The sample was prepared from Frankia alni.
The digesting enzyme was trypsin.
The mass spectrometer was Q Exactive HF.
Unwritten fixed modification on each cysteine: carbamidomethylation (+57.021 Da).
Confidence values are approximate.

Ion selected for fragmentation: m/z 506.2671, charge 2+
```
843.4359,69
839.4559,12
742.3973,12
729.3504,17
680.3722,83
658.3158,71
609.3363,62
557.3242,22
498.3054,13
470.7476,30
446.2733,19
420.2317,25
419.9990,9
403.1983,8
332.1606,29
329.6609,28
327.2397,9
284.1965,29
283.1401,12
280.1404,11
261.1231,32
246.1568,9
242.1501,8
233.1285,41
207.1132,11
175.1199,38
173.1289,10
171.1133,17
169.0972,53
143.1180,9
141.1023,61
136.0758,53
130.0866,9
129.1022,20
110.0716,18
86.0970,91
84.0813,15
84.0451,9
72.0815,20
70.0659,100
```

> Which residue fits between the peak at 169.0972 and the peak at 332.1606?
The gap amounts to 163.0634; the matching residue is tyrosine (Y) at residue mass 163.0633.

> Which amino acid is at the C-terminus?
Arginine [R].

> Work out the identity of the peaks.
70.0659 = immonium P | 86.0970 = immonium L/I | 136.0758 = immonium Y | 141.1023 = a2 | 169.0972 = b2 | 175.1199 = y1 | 233.1285 = int(PY-CO) | 261.1231 = int(PY) | 332.1606 = b3 | 403.1983 = b4 | 446.2733 = y4 | 470.7476 = y8 2+ | 609.3363 = y5 | 680.3722 = y6 | 843.4359 = y7

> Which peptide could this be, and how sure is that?
APYAYGTLR (0.99)

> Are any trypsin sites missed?
None present.

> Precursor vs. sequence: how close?
Against the calculated m/z of 506.2665, the error is +1.1 ppm.